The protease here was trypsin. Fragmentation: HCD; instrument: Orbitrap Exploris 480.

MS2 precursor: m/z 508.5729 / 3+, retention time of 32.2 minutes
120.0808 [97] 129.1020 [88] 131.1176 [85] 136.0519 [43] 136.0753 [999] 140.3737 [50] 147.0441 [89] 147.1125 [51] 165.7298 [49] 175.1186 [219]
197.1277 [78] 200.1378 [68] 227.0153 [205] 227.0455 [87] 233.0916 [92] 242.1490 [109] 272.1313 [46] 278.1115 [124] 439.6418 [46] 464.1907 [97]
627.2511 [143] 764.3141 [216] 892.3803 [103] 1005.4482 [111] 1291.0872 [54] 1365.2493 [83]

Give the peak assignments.
y1	175.12
y3	464.19
y4	627.25
y5	764.31
y6	892.38
y7	1005.45
b2	278.11
LQ internal	242.15
Imm-Y	136.08

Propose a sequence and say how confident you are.
YNLQLQHYC[Carbamidomethyl]ER
Probability: 0.99
Close rivals: none